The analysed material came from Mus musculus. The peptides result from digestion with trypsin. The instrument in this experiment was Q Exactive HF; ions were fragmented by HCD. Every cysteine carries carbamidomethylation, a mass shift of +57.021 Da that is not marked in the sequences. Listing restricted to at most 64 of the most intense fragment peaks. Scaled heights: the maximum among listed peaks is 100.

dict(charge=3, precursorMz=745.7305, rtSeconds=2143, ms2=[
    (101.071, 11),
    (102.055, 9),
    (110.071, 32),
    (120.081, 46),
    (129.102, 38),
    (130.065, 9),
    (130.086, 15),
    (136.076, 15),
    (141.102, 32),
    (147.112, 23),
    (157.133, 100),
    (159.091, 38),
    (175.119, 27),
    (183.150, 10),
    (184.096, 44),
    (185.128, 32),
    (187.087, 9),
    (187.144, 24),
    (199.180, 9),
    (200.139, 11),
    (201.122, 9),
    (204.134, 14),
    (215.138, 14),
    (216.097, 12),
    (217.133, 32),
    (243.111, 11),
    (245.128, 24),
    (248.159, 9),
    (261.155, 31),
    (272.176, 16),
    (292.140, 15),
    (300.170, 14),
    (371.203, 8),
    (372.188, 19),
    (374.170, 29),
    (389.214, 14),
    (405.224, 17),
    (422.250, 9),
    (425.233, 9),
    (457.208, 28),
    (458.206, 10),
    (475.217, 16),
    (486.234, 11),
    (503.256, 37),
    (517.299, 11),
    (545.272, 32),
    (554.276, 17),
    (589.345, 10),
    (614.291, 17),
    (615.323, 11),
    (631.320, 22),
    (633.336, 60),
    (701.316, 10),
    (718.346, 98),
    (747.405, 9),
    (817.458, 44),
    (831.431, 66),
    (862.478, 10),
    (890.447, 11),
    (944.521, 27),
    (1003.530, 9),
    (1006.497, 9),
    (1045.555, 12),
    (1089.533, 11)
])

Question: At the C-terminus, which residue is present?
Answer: That is lysine (K).

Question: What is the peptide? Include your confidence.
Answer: ALPGHLK[Succinyl]PFETLLSQNQGGK [0.99]

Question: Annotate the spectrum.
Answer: 147.112 y1 | 204.134 y2 | 261.155 y3 | 389.214 y4 | 503.256 y5 | 631.320 y6 | 718.346 y7 | 831.431 y8 | 944.521 y9 | 1045.555 y10 | 185.128 b2 | 589.345 b6 | 817.458 b7 | 129.102 y1-18 | 130.086 y1-17 | 371.203 y4-18 | 372.188 y4-17 | 486.234 y5-17 | 614.291 y6-17 | 701.316 y7-17 | 157.133 a2 | 187.144 int TL-28 | 201.122 int LS | 215.138 int TL | 216.097 int SQ | 217.133 int PF-28 | 243.111 int QN | 245.128 int PF | 292.140 int PGH | 374.170 int PFE | 405.224 int LPGH | 475.217 int PFET | 633.336 int PGHLK[Succinyl] | 101.071 Imm-Q | 102.055 Imm-E | 110.071 Imm-H | 120.081 Imm-F

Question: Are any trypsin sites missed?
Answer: None present.

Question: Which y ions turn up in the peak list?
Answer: y1, y2, y3, y4, y5, y6, y7, y8, y9 and y10.

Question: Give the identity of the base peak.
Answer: m/z 157.133: a2, the first 2 residues (AL), charge 1+, minus CO.